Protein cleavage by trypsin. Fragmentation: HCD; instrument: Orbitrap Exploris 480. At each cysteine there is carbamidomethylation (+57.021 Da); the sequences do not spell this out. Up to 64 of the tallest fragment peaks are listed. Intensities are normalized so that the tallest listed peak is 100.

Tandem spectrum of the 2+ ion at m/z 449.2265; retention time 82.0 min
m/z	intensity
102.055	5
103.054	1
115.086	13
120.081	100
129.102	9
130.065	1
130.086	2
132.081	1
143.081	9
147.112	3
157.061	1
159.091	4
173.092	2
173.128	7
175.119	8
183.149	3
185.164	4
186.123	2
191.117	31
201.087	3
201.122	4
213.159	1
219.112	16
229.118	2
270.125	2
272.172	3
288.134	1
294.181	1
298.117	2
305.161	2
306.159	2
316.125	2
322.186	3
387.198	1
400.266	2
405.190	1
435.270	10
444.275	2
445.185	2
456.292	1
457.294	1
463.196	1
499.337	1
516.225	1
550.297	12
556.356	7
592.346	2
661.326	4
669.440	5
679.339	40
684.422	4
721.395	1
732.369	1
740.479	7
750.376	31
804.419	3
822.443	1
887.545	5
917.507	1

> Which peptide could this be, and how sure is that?
1) FAEDLFR (prob. 0.99)

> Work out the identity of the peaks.
102.055: immonium E; 120.081: immonium F; 173.092: int AE-28; 175.119: y1; 191.117: a2; 201.087: int AE; 201.122: int DL-28; 219.112: b2; 229.118: int DL; 305.161: y2-17; 322.186: y2; 435.270: y3; 550.297: y4; 661.326: y5-18; 679.339: y5; 732.369: y6-18; 750.376: y6
Looks chimeric with: AAEWFALGVKPR, 3+, precursor 448.92. Ions: 143.081: b2; 272.172: y2; 400.266: y3; 499.337: y4; 556.356: y5; 669.440: y6; 740.479: y7; 887.545: y8